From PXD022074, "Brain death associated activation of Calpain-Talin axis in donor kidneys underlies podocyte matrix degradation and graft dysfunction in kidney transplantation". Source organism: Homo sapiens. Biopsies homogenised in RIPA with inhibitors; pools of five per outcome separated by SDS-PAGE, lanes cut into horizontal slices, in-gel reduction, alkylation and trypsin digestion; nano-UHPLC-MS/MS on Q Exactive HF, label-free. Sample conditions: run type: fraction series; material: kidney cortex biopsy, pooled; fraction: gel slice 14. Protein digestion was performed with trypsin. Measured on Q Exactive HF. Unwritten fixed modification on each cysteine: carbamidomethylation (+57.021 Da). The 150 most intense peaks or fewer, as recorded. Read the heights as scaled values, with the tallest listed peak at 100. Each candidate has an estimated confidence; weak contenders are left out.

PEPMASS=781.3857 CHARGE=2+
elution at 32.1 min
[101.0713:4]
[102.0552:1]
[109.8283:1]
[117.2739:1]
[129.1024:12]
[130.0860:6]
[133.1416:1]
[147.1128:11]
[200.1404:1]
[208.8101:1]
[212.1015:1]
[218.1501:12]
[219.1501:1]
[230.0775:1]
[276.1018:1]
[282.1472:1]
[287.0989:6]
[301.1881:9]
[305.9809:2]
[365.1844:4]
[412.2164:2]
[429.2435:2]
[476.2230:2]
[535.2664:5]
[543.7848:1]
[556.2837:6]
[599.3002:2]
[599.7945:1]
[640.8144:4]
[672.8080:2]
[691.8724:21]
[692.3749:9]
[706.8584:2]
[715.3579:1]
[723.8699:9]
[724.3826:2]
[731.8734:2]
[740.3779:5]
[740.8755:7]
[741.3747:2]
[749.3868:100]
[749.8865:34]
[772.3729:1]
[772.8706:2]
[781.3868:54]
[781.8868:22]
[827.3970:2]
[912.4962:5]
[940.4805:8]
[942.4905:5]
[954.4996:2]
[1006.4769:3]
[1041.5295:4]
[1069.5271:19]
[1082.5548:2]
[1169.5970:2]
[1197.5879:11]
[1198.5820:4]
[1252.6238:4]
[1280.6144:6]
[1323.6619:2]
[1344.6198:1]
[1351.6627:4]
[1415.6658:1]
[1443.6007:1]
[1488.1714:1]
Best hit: DNGIRPSSLEQM(+15.99)AK
Match confidence: 0.99
Explained intensity: 90%
Backbone bonds with an ion: 11 of 13
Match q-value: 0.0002
Taxon: Homo sapiens
Neutral mass: 1560.757 Da
Residues the ladder does not order: I4-R5, P6-S7
Peak annotations:
* 101.0713 = imm. Q
* 102.0552 = imm. E
* 129.1024 = y1-18
* 130.0860 = y1-17
* 147.1128 = y1
* 200.1404 = y2-18
* 218.1501 = y2
* 230.0775 = b2
* 287.0989 = b3
* 301.1881 = y3-64
* 365.1844 = y3
* 429.2435 = y4-64
* 476.2230 = y4-17
* 535.2664 = b10(2+)
* 556.2837 = b5
* 599.3002 = b11(2+)
* 672.8080 = b12(2+)
* 691.8724 = y13-64(2+)
* 692.3749 = y13-64(2+) isotope
* 715.3579 = y13-17(2+)
* 723.8699 = y13(2+)
* 740.3779 = b7
* 741.3747 = b7 isotope
* 749.3868 = parent-64(2+)
* 749.8865 = parent-64(2+) isotope
* 772.3729 = parent-18(2+)
* 772.8706 = parent-17(2+)
* 781.3868 = parent(2+)
* 781.8868 = parent(2+) isotope
* 827.3970 = b8
* 940.4805 = b9
* 942.4905 = y9-64
* 1006.4769 = y9
* 1041.5295 = a10
* 1069.5271 = b10
* 1169.5970 = a11
* 1197.5879 = b11
* 1198.5820 = b11 isotope
* 1280.6144 = b12-64
* 1344.6198 = b12
* 1351.6627 = b13-64
* 1415.6658 = b13